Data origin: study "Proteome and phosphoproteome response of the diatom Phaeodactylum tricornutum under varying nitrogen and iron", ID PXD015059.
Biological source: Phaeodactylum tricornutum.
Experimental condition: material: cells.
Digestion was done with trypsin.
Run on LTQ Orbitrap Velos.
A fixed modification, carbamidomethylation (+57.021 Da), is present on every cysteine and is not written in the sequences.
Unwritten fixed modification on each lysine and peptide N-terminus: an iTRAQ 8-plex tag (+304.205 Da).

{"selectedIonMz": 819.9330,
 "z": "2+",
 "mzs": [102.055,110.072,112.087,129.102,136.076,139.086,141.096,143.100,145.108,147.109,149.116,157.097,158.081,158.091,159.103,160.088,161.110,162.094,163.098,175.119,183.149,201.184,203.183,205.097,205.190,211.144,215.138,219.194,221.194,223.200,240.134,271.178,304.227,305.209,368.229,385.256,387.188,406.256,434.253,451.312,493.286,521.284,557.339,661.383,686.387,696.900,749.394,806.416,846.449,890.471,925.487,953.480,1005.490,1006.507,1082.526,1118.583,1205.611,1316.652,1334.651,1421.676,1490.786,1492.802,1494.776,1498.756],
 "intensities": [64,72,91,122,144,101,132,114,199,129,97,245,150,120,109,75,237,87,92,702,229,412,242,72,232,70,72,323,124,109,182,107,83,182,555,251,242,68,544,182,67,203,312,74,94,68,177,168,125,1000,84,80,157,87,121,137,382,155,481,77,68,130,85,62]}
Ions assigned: immonium E = 102.06, immonium R-NH3 = 112.09, y1-NH3 = 158.09, y1 = 175.12, int(PI-CO) = 183.15, int(GF) = 205.10, int(PI) = 211.14, y2-NH3 = 271.18, whole tag = 305.21, y3-NH3 = 368.23, y3 = 385.26, a1 = 406.26, b1 = 434.25, a2 = 493.29, b2 = 521.28, y5 = 557.34, y6 = 686.39, b4 = 749.39, b5 = 806.42, y8 = 890.47, a6 = 925.49, b6 = 953.48, y9 = 1005.49, b7 = 1082.53, y10 = 1118.58, y11 = 1205.61
Proposed peptide: ESLDGFEATPIR (very strong)
Theoretical neutral mass: 1637.8568 Da
Precursor error: -3.2 ppm
Backbone bonds with an ion: 9 of 11
Precursor neutral mass: 1637.851 Da